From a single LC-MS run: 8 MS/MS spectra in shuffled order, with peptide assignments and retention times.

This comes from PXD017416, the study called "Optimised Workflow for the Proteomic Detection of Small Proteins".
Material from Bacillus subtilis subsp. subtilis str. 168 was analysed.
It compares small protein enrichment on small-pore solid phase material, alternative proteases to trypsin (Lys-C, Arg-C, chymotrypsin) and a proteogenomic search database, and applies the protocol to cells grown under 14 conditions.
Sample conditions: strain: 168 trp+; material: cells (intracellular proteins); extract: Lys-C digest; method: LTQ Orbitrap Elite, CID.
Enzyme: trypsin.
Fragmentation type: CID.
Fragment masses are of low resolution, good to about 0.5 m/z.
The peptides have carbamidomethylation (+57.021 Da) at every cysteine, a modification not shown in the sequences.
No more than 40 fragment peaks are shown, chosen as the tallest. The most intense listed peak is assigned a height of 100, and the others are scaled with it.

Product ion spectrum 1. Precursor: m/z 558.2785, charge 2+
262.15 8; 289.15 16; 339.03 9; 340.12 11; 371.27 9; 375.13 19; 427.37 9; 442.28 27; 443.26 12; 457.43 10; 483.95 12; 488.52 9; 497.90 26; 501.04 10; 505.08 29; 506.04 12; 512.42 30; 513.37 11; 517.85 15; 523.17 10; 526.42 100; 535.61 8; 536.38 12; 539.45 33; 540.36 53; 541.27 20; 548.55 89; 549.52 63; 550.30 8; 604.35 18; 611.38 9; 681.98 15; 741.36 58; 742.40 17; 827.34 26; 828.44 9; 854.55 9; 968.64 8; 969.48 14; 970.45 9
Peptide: M(ox)NIHVTDAAK, probability 99%
Peaks accounted for:
* 262.15 = b2
* 289.15 = y3
* 371.27 = y7^2
* 375.13 = b3
* 604.35 = y6
* 611.38 = b5
* 741.36 = y7
* 742.40 = y7 isotope
* 827.34 = b7
* 828.44 = b7 isotope
* 854.55 = y8
* 968.64 = y9
* 969.48 = b9
* 970.45 = b9 isotope
RT (min): 12.8

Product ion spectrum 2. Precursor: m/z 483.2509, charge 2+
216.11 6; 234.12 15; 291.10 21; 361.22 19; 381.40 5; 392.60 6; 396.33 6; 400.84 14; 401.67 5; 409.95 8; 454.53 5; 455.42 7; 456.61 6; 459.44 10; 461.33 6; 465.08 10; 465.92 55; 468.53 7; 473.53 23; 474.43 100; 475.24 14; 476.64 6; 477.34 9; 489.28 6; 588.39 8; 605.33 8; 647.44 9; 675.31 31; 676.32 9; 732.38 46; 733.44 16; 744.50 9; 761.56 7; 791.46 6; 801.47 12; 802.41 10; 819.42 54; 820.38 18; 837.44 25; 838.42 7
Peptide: GFRQWGSK, probability 99%
Peaks accounted for:
* 216.11 = y2-H2O
* 234.12 = y2
* 291.10 = y3
* 361.22 = b3
* 381.40 = y6^2
* 461.33 = a4
* 474.43 = prec-H2O^2
* 477.34 = y4
* 489.28 = b4
* 588.39 = y5-NH3
* 605.33 = y5
* 675.31 = b5
* 676.32 = b5 isotope
* 732.38 = b6
* 733.44 = b6 isotope
* 744.50 = y6-NH3
* 761.56 = y6
* 791.46 = a7
* 801.47 = b7-H2O
* 819.42 = b7
* 820.38 = b7 isotope
RT (min): 13.2

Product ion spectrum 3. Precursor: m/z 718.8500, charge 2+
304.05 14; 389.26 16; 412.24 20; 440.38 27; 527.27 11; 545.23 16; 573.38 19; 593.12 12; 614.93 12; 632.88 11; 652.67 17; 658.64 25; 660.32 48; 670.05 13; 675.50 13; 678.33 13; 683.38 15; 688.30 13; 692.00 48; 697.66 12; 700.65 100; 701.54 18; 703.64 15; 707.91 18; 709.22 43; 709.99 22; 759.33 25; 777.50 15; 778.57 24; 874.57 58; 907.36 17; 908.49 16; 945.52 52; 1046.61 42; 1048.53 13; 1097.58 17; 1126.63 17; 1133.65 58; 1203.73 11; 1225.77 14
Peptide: DGMSTADVSAILEK, probability 99%
Peaks accounted for:
* 304.05 = b3
* 389.26 = y3
* 545.23 = b6-H2O
* 573.38 = y5
* 632.88 = y12^2
* 660.32 = y6
* 678.33 = b7
* 759.33 = b8-H2O or y7
* 874.57 = y8
* 907.36 = a10
* 945.52 = y9
* 1046.61 = y10
* 1048.53 = b11
* 1133.65 = y11
RT (min): 45.6

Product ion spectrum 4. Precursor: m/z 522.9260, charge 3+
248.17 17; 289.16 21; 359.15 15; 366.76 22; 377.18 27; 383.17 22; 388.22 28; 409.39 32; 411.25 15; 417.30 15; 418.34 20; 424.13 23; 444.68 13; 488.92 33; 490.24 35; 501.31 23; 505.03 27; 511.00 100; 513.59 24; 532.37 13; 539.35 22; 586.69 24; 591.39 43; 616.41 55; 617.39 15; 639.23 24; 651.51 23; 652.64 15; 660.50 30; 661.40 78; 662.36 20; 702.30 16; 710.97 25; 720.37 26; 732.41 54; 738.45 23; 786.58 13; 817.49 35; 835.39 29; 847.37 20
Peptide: RLFDEADETLETK, probability 99%
Peaks accounted for:
* 248.17 = y2
* 359.15 = y3-H2O
* 366.76 = b6^2
* 377.18 = y3
* 417.30 = b3
* 418.34 = y7^2
* 424.13 = b7^2
* 488.92 = b8^2
* 490.24 = y4
* 532.37 = b4
* 539.35 = b9^2
* 591.39 = y5
* 651.51 = b11-H2O^2
* 660.50 = b11^2
* 661.40 = b5
* 662.36 = b5 isotope
* 710.97 = b12^2
* 720.37 = y6
* 732.41 = b6
* 835.39 = y7
* 847.37 = b7
RT (min): 32.7

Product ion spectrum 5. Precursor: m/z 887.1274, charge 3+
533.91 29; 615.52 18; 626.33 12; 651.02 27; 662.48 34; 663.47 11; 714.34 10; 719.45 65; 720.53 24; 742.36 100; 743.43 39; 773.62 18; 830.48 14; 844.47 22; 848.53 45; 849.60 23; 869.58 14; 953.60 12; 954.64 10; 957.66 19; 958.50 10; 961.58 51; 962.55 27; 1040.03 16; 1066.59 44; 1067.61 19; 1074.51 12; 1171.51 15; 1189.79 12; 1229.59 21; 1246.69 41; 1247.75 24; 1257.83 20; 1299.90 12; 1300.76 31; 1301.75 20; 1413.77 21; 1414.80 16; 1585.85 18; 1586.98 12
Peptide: (pyro)-QCRTNVPNIYAIGDIIEGPPLAHK, probability 99%
Peaks accounted for:
* 533.91 = b9^2
* 615.52 = b10^2 or y12-NH3^2
* 626.33 = b5-NH3
* 651.02 = b11^2
* 662.48 = y6
* 663.47 = y6 isotope
* 719.45 = y7
* 720.53 = y7 isotope
* 742.36 = b6
* 743.43 = b6 isotope
* 830.48 = y8-H2O
* 848.53 = y8
* 849.60 = y8 isotope
* 953.60 = b8
* 961.58 = y9
* 962.55 = y9 isotope
* 1066.59 = b9
* 1067.61 = b9 isotope
* 1189.79 = y11
* 1229.59 = b10
* 1246.69 = y12
* 1247.75 = y12 isotope
* 1300.76 = b11
* 1301.75 = b11 isotope
* 1413.77 = b12
* 1414.80 = b12 isotope
* 1585.85 = b14
* 1586.98 = b14 isotope
RT (min): 52.0

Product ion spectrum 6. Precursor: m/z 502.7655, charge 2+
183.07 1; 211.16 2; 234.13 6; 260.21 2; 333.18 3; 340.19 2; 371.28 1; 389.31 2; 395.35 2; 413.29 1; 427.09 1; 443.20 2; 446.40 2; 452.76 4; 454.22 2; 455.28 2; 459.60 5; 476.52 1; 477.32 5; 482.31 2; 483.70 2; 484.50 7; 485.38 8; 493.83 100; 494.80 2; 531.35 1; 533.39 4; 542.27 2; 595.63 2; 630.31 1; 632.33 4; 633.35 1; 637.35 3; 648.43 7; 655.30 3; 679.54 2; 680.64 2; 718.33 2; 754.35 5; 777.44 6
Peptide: QVEDSLVSK, probability 99%
Peaks accounted for:
* 234.13 = y2
* 333.18 = y3
* 340.19 = b3-NH3
* 446.40 = y4
* 493.83 = prec-H2O^2
* 533.39 = y5
* 648.43 = y6
* 655.30 = b6-NH3
* 754.35 = b7-NH3
* 777.44 = y7
RT (min): 19.8

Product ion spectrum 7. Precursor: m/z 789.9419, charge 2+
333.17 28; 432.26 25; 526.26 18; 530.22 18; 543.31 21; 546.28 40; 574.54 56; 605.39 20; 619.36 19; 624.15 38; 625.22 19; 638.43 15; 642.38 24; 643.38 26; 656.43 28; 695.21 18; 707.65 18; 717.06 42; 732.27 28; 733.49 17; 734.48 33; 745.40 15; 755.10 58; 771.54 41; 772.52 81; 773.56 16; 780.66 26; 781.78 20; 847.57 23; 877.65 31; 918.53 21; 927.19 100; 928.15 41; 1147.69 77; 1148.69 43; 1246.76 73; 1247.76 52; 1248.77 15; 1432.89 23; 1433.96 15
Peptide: LRHVVEIANDVWK, probability 98%
Peaks accounted for:
* 333.17 = y2
* 432.26 = y3
* 530.22 = y4-NH3
* 574.54 = b10^2
* 605.39 = b5
* 624.15 = b11^2
* 643.38 = y5-H2O
* 717.06 = b12^2
* 732.27 = y6
* 734.48 = b6
* 847.57 = b7
* 918.53 = b8
* 1147.69 = b10
* 1148.69 = b10 isotope
* 1246.76 = b11
* 1247.76 = b11 isotope
* 1432.89 = b12
* 1433.96 = b12 isotope
RT (min): 30.2

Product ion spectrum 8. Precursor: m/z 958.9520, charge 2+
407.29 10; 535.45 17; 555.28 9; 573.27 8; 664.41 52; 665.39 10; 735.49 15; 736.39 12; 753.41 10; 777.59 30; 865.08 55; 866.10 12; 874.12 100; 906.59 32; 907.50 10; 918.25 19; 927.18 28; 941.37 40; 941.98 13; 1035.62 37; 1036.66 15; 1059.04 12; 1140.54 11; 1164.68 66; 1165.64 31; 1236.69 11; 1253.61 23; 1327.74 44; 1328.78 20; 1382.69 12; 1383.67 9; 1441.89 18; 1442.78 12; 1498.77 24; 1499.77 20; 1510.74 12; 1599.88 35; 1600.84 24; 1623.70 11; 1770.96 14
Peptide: GIM(ox)TGNYEEEIEQLFK, probability 99%
Peaks accounted for:
* 407.29 = y3
* 535.45 = y4
* 573.27 = b6-NH3
* 664.41 = y5
* 665.39 = y5 isotope
* 735.49 = b7-H2O
* 753.41 = b7
* 777.59 = y6
* 865.08 = y14-H2O^2
* 874.12 = y14^2
* 906.59 = y7
* 907.50 = y7 isotope
* 1035.62 = y8
* 1036.66 = y8 isotope
* 1140.54 = b10
* 1164.68 = y9
* 1165.64 = y9 isotope
* 1236.69 = b11-NH3
* 1253.61 = b11
* 1327.74 = y10
* 1328.78 = y10 isotope
* 1382.69 = b12
* 1383.67 = b12 isotope
* 1441.89 = y11
* 1442.78 = y11 isotope
* 1498.77 = y12
* 1499.77 = y12 isotope
* 1510.74 = b13
* 1599.88 = y13
* 1600.84 = y13 isotope
* 1623.70 = b14
* 1770.96 = b15
RT (min): 54.6